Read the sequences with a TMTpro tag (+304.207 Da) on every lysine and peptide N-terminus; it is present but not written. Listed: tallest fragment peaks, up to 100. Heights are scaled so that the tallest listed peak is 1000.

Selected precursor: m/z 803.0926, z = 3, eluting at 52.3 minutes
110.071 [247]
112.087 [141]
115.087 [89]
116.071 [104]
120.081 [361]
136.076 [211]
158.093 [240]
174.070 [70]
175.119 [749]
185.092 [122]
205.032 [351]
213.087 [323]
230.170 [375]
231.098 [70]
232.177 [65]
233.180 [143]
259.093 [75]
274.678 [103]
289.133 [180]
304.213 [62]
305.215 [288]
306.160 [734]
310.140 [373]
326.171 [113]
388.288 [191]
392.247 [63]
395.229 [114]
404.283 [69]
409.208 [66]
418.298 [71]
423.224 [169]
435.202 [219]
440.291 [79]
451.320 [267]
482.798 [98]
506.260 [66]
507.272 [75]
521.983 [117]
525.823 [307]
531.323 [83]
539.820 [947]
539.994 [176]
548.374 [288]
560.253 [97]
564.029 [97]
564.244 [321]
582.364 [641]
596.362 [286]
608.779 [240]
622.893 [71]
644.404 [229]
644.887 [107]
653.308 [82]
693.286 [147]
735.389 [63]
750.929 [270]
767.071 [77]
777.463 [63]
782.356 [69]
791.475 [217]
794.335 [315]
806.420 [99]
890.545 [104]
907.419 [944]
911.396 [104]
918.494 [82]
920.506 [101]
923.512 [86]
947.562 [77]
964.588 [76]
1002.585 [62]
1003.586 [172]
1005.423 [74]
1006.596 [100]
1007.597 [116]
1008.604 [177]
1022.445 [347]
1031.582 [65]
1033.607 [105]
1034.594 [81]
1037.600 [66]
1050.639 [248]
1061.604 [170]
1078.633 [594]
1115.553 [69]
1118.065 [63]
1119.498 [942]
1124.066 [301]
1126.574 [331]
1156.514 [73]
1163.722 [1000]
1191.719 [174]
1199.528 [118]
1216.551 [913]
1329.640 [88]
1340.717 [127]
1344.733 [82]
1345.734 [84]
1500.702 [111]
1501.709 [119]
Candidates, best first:
1) SRLFVGNLPPDITEEEMR: confident, 99%
Mods: only the fixed ones; Formula: C99[13C]7H172N26[15N]2O33S; Theoretical neutral mass: 2406.2538 Da; Precursor error: +0.9 ppm; Explained intensity: 65%; From protein: Non-POU domain-containing octamer-binding protein (NONO, Q15233); Residues: 74-91; Protein's organism: Homo sapiens; Residues whose order the peaks leave open: L3-V5
Fragment matches:
  1163.722 a_8
  539.820 b_7²⁺
  907.419 y_7
  1119.498 y_9
  1216.551 y_10
  175.119 y_1
  306.160 y_2
  1078.633 b_7
  310.140 internal PPD
  120.081 immonium F
  1022.445 y_8
  213.087 internal PD
  564.244 y_4
  794.335 y_6
  305.215 whole tag
  596.362 b_8²⁺
  750.929 b_11²⁺
  1050.639 a_7
  608.779 y_10²⁺
  158.093 y_1-NH3
  644.404 b_3-NH3
  435.202 y_3
  791.475 b_4-NH3
  289.133 y_2-NH3
  1191.719 b_8
  1061.604 b_7-NH3
  423.224 internal LPPD
  693.286 y_5
  112.087 immonium R-NH3
  185.092 internal PD-CO
  1501.709 y_13 iso1
  1199.528 y_10-NH3
  326.171 internal PDI
  1500.702 y_13
  644.887 b_9²⁺
  890.545 b_5-NH3
  274.678 b_2²⁺
  482.798 b_6²⁺
  560.253 y_9²⁺
  1329.640 y_11
  531.323 b_2-NH3
  947.562 b_6-NH3
  964.588 b_6
  259.093 internal EE
  1005.423 y_8-NH3
  231.098 internal TE
  392.247 b_1

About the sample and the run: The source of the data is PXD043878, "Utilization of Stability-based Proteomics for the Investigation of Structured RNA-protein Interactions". Source organism: Homo sapiens. Digested with trypsin. Precursors were fragmented using HCD; instrument: Orbitrap Exploris 480.